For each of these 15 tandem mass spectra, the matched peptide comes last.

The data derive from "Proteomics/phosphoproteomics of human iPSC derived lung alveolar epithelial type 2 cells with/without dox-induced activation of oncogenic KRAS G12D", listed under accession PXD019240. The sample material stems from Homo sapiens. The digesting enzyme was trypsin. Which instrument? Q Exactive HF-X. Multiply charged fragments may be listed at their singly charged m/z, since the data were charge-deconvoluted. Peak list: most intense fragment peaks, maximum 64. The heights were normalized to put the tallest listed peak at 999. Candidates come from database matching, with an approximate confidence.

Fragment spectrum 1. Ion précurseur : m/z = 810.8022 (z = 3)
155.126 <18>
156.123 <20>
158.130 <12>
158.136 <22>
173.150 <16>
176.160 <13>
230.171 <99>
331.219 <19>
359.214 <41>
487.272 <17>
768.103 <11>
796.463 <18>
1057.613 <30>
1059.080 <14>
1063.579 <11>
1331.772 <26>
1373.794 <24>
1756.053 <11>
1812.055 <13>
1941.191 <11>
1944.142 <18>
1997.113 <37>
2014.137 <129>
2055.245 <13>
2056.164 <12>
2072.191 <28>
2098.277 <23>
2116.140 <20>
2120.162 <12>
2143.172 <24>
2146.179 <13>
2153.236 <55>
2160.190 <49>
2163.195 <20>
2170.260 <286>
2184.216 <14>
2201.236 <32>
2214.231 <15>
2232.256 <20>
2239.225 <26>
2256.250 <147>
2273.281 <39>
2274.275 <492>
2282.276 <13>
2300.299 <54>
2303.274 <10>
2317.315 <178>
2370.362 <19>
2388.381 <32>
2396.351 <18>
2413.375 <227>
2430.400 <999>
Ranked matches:
- (tmt)-EQSTGQK(tmt)RPLK(tmt)NDEL | firm
Explained intensity: 47%
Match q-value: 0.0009
Protein match: Hypoxia up-regulated protein 1 (HYOU1, Q9Y4L1)
Position in protein: 985-999
Measured neutral mass: 2429.385 Da
Residues the ladder does not order: S3-T4, G5-R8, P9-K11, E14-L15
Identified fragments: 1057.613 y7+; 1756.053 y11+; 1944.142 y13+; 2072.191 y14+; 359.214 b1+; 487.272 b2+; 1373.794 b8+; 1941.191 b11+; 2055.245 b12+; 2170.260 b13+; 2153.236 b13-NH3+; 2282.276 b14-NH3+; 331.219 a1+; 2430.400 precursor+; 230.171 cleaved tag

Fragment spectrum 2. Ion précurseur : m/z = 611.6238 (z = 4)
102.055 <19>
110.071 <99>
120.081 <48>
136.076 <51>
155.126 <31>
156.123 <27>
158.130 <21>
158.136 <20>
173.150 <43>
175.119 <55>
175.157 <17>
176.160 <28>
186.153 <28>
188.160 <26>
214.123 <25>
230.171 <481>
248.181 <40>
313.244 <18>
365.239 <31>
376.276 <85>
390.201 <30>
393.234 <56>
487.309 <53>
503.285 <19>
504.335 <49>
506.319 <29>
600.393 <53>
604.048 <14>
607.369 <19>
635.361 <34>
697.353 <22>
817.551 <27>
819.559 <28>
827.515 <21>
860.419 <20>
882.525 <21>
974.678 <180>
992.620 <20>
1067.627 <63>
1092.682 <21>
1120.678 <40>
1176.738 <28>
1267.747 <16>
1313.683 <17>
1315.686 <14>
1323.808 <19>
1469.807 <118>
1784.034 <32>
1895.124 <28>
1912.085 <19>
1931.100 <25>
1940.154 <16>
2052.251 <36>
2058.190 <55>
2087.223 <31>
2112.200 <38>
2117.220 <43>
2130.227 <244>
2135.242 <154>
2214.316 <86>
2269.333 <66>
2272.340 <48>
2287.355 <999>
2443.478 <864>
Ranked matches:
- (tmt)-YLEK(tmt)QFSDLK(tmt)QK(tmt) | firm
Explained intensity: 45%
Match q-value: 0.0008
Protein match: Phosphopentomutase (PGM2, Q96G03)
Position in protein: 88-99
Measured neutral mass: 2442.466 Da
Residues the ladder does not order: S7-D8, L9-K10
Identified fragments: 376.276 y1+; 504.335 y2+; 974.678 y4+; 1176.738 y6+; 1323.808 y7+; 393.234 b1+; 506.319 b2+; 635.361 b3+; 992.620 b4+; 1120.678 b5+; 1267.747 b6+; 1469.807 b8+; 1940.154 b10+; 487.309 y2-NH3+; 365.239 a1+; 1092.682 a5+; 607.369 precursor-NH3++++; 2443.478 precursor+; 102.055 imm(E); 120.081 imm(F); 136.076 imm(Y); 230.171 cleaved tag

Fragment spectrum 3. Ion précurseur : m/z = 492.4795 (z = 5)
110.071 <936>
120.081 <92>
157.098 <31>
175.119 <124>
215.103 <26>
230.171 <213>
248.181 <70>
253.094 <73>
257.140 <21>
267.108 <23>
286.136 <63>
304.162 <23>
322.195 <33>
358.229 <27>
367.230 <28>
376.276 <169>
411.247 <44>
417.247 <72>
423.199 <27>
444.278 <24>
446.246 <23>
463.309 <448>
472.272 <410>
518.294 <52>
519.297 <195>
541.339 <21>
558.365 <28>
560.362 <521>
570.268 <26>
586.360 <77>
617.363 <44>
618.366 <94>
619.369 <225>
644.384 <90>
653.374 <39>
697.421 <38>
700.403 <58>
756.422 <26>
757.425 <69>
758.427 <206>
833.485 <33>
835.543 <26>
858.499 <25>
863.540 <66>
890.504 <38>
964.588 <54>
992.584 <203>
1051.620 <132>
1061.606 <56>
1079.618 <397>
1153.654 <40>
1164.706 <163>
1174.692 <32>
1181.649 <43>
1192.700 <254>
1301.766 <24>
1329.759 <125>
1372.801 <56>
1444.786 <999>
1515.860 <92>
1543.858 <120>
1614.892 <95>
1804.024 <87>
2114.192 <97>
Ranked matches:
- (tmt)-K(tmt)FEESIHDVAFHPSK(tmt) | firm
Explained intensity: 67%
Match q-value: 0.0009
Protein match: Striatin (STRN, O43815)
Position in protein: 750-764
Measured neutral mass: 2457.361 Da
Residues the ladder does not order: K1-E3
Identified fragments: 376.276 y1+; 463.309 y2+; 560.362 y3+; 697.421 y4+; 863.540 b3+; 992.584 b4+; 1079.618 b5+; 1192.700 b6+; 1329.759 b7+; 1444.786 b8+; 1543.858 b9+; 1614.892 b10+; 1061.606 b5-H2O+; 1174.692 b6-H2O+; 835.543 a3+; 964.588 a4+; 1051.620 a5+; 1164.706 a6+; 1301.766 a7+; 1515.860 a9+; 215.103 int DV; 253.094 int HD; 423.199 int HDVA; 110.071 imm(H); 120.081 imm(F); 230.171 cleaved tag

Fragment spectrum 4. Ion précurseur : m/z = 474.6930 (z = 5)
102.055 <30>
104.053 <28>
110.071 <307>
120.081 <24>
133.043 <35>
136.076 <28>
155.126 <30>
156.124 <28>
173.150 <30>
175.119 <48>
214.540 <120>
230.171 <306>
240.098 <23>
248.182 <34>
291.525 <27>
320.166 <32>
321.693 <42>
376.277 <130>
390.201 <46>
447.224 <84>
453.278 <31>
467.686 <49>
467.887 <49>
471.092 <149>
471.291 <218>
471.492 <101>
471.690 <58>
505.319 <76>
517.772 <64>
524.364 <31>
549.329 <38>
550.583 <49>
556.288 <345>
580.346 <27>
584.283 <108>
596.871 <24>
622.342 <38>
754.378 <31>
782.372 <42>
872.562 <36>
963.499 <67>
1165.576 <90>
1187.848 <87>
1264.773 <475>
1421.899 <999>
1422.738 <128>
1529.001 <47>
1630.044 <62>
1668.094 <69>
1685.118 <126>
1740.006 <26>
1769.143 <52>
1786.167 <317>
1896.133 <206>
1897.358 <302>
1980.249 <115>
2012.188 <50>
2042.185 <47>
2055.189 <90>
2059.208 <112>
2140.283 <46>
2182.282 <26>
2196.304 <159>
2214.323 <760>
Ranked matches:
- (tmt)-C(cam)GHTNNLRPK(tmt)K(tmt)K(tmt) | firm
Explained intensity: 37%
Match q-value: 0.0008
Protein match: Ubiquitin-ribosomal protein eL40 fusion protein (UBA52, P62987)
Position in protein: 115-126
Measured neutral mass: 2368.429 Da
Residues the ladder does not order: N6-R8, P9-K11
Identified fragments: 376.277 y1+; 1187.848 y4+; 524.364 y7+++; 1685.118 y8+; 1786.167 y9+; 1980.249 y11+; 390.201 b1+; 447.224 b2+; 584.283 b3+; 1668.094 y8-NH3+; 1769.143 y9-NH3+; 1165.576 b8-NH3+; 556.288 a3+; 471.092 precursor-H2O^5; 471.291 precursor-NH3^5; 110.071 imm(H); 133.043 imm(C(cam)); 230.171 cleaved tag; 471.492 precursor-NH3^5 isotope; 471.690 precursor-NH3^5 2nd isotope

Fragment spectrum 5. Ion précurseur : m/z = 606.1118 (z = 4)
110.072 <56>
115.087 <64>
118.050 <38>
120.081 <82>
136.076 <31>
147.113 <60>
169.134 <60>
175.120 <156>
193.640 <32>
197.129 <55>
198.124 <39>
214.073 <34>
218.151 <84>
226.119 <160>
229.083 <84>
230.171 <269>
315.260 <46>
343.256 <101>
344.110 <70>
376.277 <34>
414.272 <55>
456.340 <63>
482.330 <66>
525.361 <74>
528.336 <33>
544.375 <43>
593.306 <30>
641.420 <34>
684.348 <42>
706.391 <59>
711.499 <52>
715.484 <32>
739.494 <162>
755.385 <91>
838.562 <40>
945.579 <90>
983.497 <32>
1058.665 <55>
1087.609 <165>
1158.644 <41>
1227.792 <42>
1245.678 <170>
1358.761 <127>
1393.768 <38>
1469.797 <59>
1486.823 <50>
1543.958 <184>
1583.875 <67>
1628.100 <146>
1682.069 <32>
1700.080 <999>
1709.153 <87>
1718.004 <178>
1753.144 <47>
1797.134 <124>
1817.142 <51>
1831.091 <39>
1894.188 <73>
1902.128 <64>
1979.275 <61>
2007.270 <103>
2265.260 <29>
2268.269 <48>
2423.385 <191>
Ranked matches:
- (tmt)-LLSPVVPQISAPQSNK(tmt)ER | firm
Explained intensity: 28%
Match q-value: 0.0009
Protein match: Nuclear pore complex protein Nup93 (NUP93, Q8N1F7)
Position in protein: 645-662
Measured neutral mass: 2420.418 Da
Residues the ladder does not order: S3-V5, P12-E17
Identified fragments: 175.120 y1+; 1087.609 y7+; 1158.644 y8+; 1245.678 y9+; 1358.761 y10+; 1486.823 y11+; 1583.875 y12+; 343.256 b1+; 456.340 b2+; 739.494 b5+; 838.562 b6+; 1469.797 y11-NH3+; 525.361 b3-H2O+; 315.260 a1+; 711.499 a5+; 230.171 cleaved tag

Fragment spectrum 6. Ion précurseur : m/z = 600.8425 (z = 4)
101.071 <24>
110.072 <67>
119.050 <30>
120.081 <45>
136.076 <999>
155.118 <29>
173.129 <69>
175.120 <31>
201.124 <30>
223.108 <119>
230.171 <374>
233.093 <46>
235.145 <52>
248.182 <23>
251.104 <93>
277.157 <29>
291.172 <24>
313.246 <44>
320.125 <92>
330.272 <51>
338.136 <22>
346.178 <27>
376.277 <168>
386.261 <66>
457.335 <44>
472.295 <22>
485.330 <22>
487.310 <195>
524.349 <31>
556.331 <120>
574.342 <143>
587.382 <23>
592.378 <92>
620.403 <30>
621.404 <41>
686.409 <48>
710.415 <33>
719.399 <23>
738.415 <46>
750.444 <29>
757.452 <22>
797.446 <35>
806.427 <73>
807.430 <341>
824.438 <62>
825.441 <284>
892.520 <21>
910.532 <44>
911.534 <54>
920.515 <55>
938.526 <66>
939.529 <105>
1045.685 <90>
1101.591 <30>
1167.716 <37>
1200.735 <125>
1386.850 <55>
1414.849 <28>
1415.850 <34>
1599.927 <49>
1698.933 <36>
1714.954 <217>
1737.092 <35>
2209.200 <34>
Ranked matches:
- (tmt)-RAEELK(tmt)TQANDYFK(tmt) | good
Explained intensity: 38%
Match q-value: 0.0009
Protein match: Serine/threonine-protein phosphatase 5 (PPP5C, P53041)
Position in protein: 27-40
Measured neutral mass: 2399.341 Da
Residues the ladder does not order: R1-Q8, A9-N10, Y12-F13
Identified fragments: 376.277 y1+; 686.409 y3+; 1414.849 b8+; 1599.927 b10+; 1714.954 b11+; 1386.850 a8+; 101.071 imm(Q); 120.081 imm(F); 136.076 imm(Y); 230.171 cleaved tag; 1415.850 b8+ isotope

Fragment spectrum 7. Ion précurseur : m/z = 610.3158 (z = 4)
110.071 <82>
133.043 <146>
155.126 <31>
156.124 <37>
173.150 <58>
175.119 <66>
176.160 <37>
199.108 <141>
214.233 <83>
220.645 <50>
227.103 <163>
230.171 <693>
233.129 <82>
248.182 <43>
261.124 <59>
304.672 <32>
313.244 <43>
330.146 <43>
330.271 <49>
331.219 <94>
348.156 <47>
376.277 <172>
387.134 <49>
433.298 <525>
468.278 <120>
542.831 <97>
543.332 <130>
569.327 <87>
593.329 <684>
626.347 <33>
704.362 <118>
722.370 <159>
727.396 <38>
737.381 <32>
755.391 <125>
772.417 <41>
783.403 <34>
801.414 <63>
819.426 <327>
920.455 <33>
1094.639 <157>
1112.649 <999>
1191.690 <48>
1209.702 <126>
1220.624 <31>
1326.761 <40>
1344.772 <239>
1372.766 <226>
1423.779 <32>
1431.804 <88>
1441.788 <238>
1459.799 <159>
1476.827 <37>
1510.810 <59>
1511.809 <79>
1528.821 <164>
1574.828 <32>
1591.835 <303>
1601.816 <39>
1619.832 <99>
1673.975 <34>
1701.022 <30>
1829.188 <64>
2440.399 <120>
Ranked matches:
- (tmt)-THTGEK(tmt)PYSC(cam)PEC(cam)GK(tmt) | firm
Explained intensity: 81%
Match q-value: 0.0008
Protein match: Zinc finger and SCAN domain-containing protein 2 (ZSCAN2, Q7Z7L9)
Position in protein: 327-341
Measured neutral mass: 2437.234 Da
Residues the ladder does not order: none
Identified fragments: 376.277 y1+; 433.298 y2+; 593.329 y3+; 722.370 y4+; 819.426 y5+; 331.219 b1+; 468.278 b2+; 569.327 b3+; 626.347 b4+; 755.391 b5+; 1112.649 b6+; 1209.702 b7+; 1372.766 b8+; 1459.799 b9+; 1619.832 b10+; 704.362 y4-H2O+; 801.414 y5-H2O+; 304.672 b4-H2O++; 737.381 b5-H2O+; 1094.639 b6-H2O+; 1191.690 b7-H2O+; 1441.788 b9-H2O+; 1601.816 b10-H2O+; 727.396 a5+; 1344.772 a8+; 1431.804 a9+; 1591.835 a10+; 199.108 int PE-CO; 227.103 int PE; 233.129 int PY-CO; 261.124 int PY; 330.146 int PYS-H2O; 348.156 int PYS; 387.134 int C(cam)PE; 110.071 imm(H); 133.043 imm(C(cam)); 230.171 cleaved tag

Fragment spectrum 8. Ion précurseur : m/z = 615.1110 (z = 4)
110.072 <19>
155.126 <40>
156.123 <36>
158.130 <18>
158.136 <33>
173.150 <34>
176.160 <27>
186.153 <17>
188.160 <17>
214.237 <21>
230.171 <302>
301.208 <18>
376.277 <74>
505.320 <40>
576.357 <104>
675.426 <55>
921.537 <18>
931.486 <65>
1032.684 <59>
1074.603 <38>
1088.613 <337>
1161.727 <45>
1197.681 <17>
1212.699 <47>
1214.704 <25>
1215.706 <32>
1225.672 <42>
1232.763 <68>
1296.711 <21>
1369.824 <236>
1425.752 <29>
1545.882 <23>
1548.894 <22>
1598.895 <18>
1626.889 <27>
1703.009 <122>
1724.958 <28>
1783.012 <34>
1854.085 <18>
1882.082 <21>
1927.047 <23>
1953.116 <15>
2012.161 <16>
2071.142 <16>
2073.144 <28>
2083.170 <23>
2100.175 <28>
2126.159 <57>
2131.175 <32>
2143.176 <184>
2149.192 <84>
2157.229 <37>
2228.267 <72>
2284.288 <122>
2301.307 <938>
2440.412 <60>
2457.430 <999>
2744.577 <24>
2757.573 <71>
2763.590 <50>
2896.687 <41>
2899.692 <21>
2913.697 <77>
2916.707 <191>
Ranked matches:
- (tmt)-AGSGK(tmt)NDHAEK(tmt)VAEK(tmt) | firm
Explained intensity: 48%
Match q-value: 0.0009
Protein match: Ran-specific GTPase-activating protein (RANBP1, P43487)
Position in protein: 169-183
Measured neutral mass: 2456.415 Da
Residues the ladder does not order: G2-K5, N6-D7
Identified fragments: 376.277 y1+; 505.320 y2+; 576.357 y3+; 675.426 y4+; 1032.684 y5+; 1161.727 y6+; 1232.763 y7+; 1369.824 y8+; 1598.895 y10+; 2157.229 y14+; 301.208 b1+; 1088.613 b7+; 1225.672 b8+; 1296.711 b9+; 1425.752 b10+; 1783.012 b11+; 1882.082 b12+; 1953.116 b13+; 2083.170 y13-NH3+; 1197.681 a8+; 1854.085 a12+; 2457.430 precursor+; 110.072 imm(H); 230.171 cleaved tag

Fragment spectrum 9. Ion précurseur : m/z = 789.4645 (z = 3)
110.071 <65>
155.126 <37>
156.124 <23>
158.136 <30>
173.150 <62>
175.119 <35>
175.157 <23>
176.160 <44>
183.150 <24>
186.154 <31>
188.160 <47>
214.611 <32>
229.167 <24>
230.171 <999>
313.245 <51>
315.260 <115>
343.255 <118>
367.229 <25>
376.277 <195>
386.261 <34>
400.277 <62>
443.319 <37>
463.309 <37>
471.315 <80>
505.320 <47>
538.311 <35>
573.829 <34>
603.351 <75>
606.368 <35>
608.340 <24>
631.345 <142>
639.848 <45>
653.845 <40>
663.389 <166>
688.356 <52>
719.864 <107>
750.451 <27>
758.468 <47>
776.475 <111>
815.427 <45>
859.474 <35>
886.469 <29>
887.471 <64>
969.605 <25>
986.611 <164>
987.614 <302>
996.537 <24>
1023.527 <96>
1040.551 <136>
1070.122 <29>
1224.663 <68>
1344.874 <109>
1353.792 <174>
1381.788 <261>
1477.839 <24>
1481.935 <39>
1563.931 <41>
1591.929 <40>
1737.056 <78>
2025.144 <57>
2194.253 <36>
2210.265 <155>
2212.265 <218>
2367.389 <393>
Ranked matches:
- (tmt)-IGAC(cam)PSAHK(tmt)PLLGTEK(tmt) | firm
Explained intensity: 46%
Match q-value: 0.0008
Protein match: Prosaposin (PSAP, P07602)
Position in protein: 479-494
Measured neutral mass: 2365.372 Da
Residues the ladder does not order: P5-S6
Identified fragments: 376.277 y1+; 505.320 y2+; 606.368 y3+; 663.389 y4+; 776.475 y5+; 986.611 y7+; 343.255 b1+; 400.277 b2+; 471.315 b3+; 631.345 b4+; 815.427 b6+; 886.469 b7+; 1023.527 b8+; 1477.839 b10+; 758.468 y5-H2O+; 315.260 a1+; 443.319 a3+; 603.351 a4+; 750.451 int PSAHK(tmt); 110.071 imm(H); 230.171 cleaved tag

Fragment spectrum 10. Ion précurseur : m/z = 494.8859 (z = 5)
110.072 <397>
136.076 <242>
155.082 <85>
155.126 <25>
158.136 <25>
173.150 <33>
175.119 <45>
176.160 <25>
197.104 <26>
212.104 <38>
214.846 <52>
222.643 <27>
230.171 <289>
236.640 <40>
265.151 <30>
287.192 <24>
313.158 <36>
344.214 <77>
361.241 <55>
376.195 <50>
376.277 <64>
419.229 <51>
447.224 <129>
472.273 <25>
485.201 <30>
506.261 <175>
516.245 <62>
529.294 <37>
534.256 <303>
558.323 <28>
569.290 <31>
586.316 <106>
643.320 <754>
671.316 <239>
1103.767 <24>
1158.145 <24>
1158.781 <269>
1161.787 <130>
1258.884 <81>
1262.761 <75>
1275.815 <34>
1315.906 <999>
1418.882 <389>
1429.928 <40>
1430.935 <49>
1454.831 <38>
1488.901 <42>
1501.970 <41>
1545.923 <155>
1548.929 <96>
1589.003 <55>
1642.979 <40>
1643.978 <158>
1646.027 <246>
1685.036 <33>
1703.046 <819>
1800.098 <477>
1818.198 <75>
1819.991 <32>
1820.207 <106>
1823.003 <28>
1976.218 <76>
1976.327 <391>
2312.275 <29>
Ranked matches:
- (tmt)-GC(cam)SHPGGSADGPAK(tmt)K(tmt)K(tmt) | firm
Explained intensity: 62%
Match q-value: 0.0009
Protein match: DNA repair protein complementing XP-C cells (XPC, Q01831)
Position in protein: 59-74
Measured neutral mass: 2469.393 Da
Residues the ladder does not order: P12-K15
Identified fragments: 376.277 y1+; 1258.884 y5+; 1315.906 y6+; 1430.935 y7+; 1501.970 y8+; 1589.003 y9+; 1646.027 y10+; 1703.046 y11+; 1800.098 y12+; 287.192 b1+; 447.224 b2+; 534.256 b3+; 671.316 b4+; 1685.036 y11-H2O+; 516.245 b3-H2O+; 419.229 a2+; 506.261 a3+; 643.320 a4+; 155.082 int PG; 212.104 int PGG; 485.201 int PGGSAD; 110.072 imm(H); 230.171 cleaved tag

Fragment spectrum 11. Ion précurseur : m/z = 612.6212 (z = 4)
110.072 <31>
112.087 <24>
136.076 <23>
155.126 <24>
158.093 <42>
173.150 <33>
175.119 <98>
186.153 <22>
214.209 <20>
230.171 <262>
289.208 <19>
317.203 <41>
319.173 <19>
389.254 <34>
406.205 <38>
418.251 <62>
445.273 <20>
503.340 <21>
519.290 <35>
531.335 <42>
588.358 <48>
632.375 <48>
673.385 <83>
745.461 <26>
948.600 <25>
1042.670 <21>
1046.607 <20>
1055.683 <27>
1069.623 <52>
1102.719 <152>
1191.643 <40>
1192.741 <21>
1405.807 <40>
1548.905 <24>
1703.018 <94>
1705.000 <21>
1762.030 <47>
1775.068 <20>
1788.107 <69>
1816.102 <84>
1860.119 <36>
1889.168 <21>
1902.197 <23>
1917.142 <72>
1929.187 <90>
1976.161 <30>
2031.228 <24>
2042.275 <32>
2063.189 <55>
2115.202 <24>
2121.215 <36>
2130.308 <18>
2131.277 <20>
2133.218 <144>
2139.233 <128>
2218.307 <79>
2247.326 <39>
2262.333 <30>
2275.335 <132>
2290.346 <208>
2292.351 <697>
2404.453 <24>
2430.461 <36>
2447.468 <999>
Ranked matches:
- (tmt)-STLGPK(tmt)GMDK(tmt)ILLSSGR | firm
Explained intensity: 54%
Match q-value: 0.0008
Protein match: T-complex protein 1 subunit beta (CCT2, P78371)
Position in protein: 41-57
Measured neutral mass: 2446.456 Da
Residues the ladder does not order: P5-K6, G7-D9, S15-G16
Identified fragments: 175.119 y1+; 319.173 y3+; 406.205 y4+; 519.290 y5+; 632.375 y6+; 745.461 y7+; 1102.719 y8+; 1405.807 y11+; 1860.119 y13+; 1917.142 y14+; 2131.277 y16+; 317.203 b1+; 418.251 b2+; 531.335 b3+; 588.358 b4+; 1042.670 b6+; 673.385 b9++; 1703.018 b10+; 1816.102 b11+; 1929.187 b12+; 2042.275 b13+; 158.093 y1-NH3+; 289.208 a1+; 503.340 a3+; 1788.107 a11+; 2447.468 precursor+; 112.087 imm(R-NH3); 230.171 cleaved tag

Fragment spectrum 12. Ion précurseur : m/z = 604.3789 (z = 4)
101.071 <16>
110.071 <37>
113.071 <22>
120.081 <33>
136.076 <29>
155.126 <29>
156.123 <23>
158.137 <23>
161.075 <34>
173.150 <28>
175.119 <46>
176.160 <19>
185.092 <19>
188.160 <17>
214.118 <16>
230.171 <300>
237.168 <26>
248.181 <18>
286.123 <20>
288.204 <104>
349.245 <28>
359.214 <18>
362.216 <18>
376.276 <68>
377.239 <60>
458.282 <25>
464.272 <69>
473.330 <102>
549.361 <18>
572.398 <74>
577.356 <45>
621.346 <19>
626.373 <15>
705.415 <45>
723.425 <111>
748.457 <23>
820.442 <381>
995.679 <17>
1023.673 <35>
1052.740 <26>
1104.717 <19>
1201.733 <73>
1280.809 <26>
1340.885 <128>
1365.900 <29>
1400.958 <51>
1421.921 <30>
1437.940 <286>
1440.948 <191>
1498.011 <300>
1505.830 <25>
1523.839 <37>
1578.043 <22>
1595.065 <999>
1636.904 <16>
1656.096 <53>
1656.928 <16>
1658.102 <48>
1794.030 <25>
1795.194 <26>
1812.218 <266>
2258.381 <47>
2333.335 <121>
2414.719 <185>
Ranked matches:
- (tmt)-FSLQDPPNK(tmt)K(tmt)PK(tmt)V | firm
Explained intensity: 49%
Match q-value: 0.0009
Protein match: UDP-glucose 6-dehydrogenase (UGDH, O60701)
Position in protein: 482-494
Measured neutral mass: 2413.486 Da
Residues the ladder does not order: N8-K10, P11-V13
Identified fragments: 572.398 y3+; 1400.958 y6+; 1498.011 y7+; 1595.065 y8+; 377.239 b1+; 464.272 b2+; 577.356 b3+; 705.415 b4+; 820.442 b5+; 1578.043 y8-NH3+; 349.245 a1+; 549.361 a3+; 1023.673 int PPNK(tmt)K(tmt); 101.071 imm(Q); 120.081 imm(F); 230.171 cleaved tag

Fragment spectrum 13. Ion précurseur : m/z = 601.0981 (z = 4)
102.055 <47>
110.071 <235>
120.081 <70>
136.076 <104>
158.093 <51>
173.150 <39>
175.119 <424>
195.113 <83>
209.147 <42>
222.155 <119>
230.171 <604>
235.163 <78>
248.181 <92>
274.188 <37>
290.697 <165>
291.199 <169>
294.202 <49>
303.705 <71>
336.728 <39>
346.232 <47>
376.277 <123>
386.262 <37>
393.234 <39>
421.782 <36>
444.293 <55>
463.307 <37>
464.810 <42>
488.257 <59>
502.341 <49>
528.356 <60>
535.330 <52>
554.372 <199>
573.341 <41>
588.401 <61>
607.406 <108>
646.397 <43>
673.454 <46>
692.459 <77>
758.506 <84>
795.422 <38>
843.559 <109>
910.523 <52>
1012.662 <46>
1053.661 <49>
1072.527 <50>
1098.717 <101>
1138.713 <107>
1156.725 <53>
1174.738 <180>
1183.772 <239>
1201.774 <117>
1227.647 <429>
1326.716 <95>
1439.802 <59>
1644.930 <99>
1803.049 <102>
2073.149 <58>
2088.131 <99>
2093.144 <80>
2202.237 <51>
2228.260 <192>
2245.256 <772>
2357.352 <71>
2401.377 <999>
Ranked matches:
- (tmt)-YC(cam)K(tmt)TTDVLTIK(tmt)TDR | good
Explained intensity: 38%
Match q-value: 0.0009
Protein match: Small ribosomal subunit protein mS35 (MRPS35, P82673)
Position in protein: 198-211
Measured neutral mass: 2400.363 Da
Residues the ladder does not order: C2-K3, T4-D6, T9-D13
Identified fragments: 175.119 y1+; 1174.738 y8+; 393.234 b1+; 910.523 b3+; 1227.647 b6+; 1326.716 b7+; 1439.802 b8+; 158.093 y1-NH3+; 1156.725 y8-H2O+; 2401.377 precursor+; 136.076 imm(Y); 230.171 cleaved tag

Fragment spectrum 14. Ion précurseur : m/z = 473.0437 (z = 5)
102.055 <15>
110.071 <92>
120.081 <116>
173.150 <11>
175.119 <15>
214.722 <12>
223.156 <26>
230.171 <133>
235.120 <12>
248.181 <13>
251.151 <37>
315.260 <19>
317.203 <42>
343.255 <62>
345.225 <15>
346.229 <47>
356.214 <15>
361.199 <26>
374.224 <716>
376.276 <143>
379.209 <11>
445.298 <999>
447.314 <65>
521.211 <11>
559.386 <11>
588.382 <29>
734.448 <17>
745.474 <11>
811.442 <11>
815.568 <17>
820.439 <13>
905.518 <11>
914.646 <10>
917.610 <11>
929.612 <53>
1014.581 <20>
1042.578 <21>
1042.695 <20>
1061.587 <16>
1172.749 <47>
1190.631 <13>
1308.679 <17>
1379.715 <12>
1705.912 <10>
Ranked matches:
- (tmt)-IMLFTNEDNPHGNDSAK(tmt) | good
Explained intensity: 23%
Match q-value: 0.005
Protein match: X-ray repair cross-complementing protein 6 (XRCC6, P12956)
Position in protein: 166-182
Measured neutral mass: 2360.182 Da
Residues the ladder does not order: M2-F4, T5-H11, G12-S15
Identified fragments: 376.276 y1+; 447.314 y2+; 820.439 y6+; 343.255 b1+; 734.448 b4+; 315.260 a1+; 559.386 a3+; 102.055 imm(E); 110.071 imm(H); 120.081 imm(F); 230.171 cleaved tag

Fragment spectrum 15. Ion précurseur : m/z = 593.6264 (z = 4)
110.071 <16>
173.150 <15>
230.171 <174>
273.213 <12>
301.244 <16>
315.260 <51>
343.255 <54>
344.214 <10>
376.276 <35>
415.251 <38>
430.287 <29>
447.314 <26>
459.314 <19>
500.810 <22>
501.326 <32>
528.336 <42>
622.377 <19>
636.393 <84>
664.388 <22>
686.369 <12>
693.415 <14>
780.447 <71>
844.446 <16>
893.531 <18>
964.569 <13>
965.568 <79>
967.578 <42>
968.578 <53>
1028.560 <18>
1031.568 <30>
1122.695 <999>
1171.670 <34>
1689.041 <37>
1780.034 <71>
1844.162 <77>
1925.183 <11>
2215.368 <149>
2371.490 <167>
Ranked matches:
- (tmt)-NAIPQTGK(tmt)IAK(tmt)DAK(tmt) | good
Explained intensity: 23%
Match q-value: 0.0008
Protein match: Nuclear transcription factor Y subunit beta (NFYB, P25208)
Position in protein: 70-83
Measured neutral mass: 2370.476 Da
Residues the ladder does not order: P4-D12
Identified fragments: 376.276 y1+; 447.314 y2+; 1844.162 y11+; 344.214 b1+; 415.251 b2+; 528.336 b3+; 1925.183 b12+; 430.287 y2-NH3+; 2371.490 precursor+; 230.171 cleaved tag